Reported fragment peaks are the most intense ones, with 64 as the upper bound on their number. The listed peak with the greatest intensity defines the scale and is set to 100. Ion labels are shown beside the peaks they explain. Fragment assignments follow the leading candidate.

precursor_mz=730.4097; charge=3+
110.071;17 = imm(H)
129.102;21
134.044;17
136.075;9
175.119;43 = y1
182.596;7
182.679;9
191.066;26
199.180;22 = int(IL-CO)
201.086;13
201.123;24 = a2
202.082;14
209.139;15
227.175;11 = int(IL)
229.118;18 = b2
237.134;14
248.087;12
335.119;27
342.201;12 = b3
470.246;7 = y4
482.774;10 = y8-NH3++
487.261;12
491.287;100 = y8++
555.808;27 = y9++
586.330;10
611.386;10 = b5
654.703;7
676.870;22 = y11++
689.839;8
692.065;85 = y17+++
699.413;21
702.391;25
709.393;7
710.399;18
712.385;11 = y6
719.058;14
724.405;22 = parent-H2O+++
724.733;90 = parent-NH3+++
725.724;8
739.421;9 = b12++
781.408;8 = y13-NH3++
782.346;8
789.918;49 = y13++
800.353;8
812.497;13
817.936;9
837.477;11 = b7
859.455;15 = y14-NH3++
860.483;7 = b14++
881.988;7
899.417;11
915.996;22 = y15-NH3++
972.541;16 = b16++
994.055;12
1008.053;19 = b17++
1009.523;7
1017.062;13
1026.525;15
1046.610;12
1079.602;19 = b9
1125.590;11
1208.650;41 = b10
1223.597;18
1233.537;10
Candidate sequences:
1. DILLRPELEELRNKHSAR (near certain)
Chemical formula: C94H161N31O29
Calculated monoisotopic mass: 2188.2076 Da
Mass error: -0.2 ppm
Bonds covered: 11 of 17
Precursor neutral mass: 2188.207 Da
Stretches of unproven order: L4-R5, P6-E7, L8-E9, L11-R12, N13-K14, H15-S16

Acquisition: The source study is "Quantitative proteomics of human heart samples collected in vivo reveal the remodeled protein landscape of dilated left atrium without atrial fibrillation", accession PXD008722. The sample is from Homo sapiens. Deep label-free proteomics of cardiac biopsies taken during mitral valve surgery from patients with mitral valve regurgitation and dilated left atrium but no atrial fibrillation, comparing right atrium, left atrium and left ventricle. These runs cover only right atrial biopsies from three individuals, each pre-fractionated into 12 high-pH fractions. The sample was digested using trypsin. Acquisition details: instrument Q Exactive, fragmentation HCD.